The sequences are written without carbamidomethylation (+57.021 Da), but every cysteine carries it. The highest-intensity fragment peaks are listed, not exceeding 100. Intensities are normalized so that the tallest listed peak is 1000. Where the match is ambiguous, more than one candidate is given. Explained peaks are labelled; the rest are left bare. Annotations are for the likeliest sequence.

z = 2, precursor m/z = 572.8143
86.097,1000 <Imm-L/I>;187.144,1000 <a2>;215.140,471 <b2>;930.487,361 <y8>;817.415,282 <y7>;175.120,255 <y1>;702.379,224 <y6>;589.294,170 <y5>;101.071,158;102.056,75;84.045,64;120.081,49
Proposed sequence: TLLDIADLDR (confidence 0.99)
Calculated mass: 1143.6136 Da
Mass error: +0.4 ppm
Share of listed intensity explained: 92%
Bonds covered: 5 of 9

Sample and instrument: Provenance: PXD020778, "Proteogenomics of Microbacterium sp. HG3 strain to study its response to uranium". Species: Microbacterium sp. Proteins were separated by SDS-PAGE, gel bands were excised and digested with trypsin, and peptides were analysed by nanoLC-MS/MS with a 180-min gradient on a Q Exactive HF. Sample details: strain: HG3. The digest was prepared with trypsin. MS instrument: Q Exactive HF.